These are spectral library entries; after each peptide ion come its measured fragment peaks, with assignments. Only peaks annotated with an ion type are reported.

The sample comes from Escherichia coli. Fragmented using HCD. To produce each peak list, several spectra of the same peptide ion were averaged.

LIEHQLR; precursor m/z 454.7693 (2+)
m/z:158.09; I:6; annotation:y1-NH3+
m/z:175.12; I:25; annotation:y1+
m/z:199.18; I:72; annotation:a2+
m/z:215.14; I:5; annotation:int IE-CO
m/z:227.18; I:13; annotation:b2+
m/z:243.13; I:4; annotation:int IE
m/z:249.10; I:12; annotation:int EH-H2O
m/z:266.12; I:6; annotation:int HQ
m/z:267.11; I:11; annotation:int EH
m/z:277.16; I:33; annotation:y4++
m/z:288.20; I:12; annotation:y2+
m/z:332.68; I:19; annotation:y5-H2O++
m/z:341.69; I:7; annotation:y5++
m/z:377.16; I:8; annotation:int EHQ-H2O
m/z:395.17; I:8; annotation:int EHQ
m/z:398.23; I:11; annotation:y6++
m/z:399.24; I:7; annotation:y3-NH3+
m/z:416.26; I:28; annotation:y3+
m/z:536.30; I:4; annotation:y4-NH3+
m/z:553.32; I:58; annotation:y4+
m/z:621.33; I:3; annotation:b5+
m/z:664.35; I:9; annotation:y5-H2O+
m/z:665.34; I:7; annotation:y5-NH3+
m/z:682.36; I:100; annotation:y5+
m/z:795.45; I:19; annotation:y6+
Est. probability: 99%

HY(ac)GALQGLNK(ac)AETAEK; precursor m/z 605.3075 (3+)
m/z:129.10; I:30; annotation:y1-H2O+
m/z:130.09; I:18; annotation:y1-NH3+
m/z:143.12; I:25; annotation:imm K(ac)
m/z:147.11; I:29; annotation:y1+
m/z:258.14; I:21; annotation:y2-H2O+
m/z:276.15; I:20; annotation:y2+
m/z:347.19; I:25; annotation:y3+
m/z:356.19; I:12; annotation:int NK(ac)A
m/z:376.18; I:11; annotation:b7-H2O++
m/z:448.24; I:53; annotation:y4+
m/z:559.27; I:17; annotation:y5-H2O+
m/z:577.28; I:48; annotation:y5+
m/z:648.32; I:100; annotation:y6+
m/z:818.42; I:40; annotation:y7+
m/z:915.44; I:24; annotation:y8-NH3+
m/z:932.47; I:76; annotation:y8+
m/z:1085.55; I:9; annotation:y10-NH3+
m/z:1102.57; I:20; annotation:y10+
Est. probability: 99%

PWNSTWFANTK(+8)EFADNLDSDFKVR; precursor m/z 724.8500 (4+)
m/z:120.08; I:100; annotation:imm F
m/z:159.09; I:94; annotation:imm W
m/z:175.12; I:43; annotation:y1+
m/z:256.14; I:24; annotation:a2+
m/z:274.19; I:13; annotation:y2+
m/z:284.14; I:39; annotation:b2+
m/z:398.18; I:19; annotation:b3+
m/z:402.28; I:15; annotation:y3+
m/z:532.32; I:10; annotation:y4-NH3+
m/z:549.35; I:90; annotation:y4+
m/z:664.38; I:11; annotation:y5+
m/z:751.41; I:79; annotation:y6+
m/z:866.43; I:68; annotation:y7+
m/z:979.52; I:24; annotation:y8+
m/z:1076.53; I:11; annotation:y9-NH3+
m/z:1093.56; I:46; annotation:y9+
m/z:1208.59; I:27; annotation:y10+
m/z:1279.62; I:28; annotation:y11+
m/z:1426.69; I:26; annotation:y12+
m/z:1555.74; I:14; annotation:y13+
Est. probability: 99%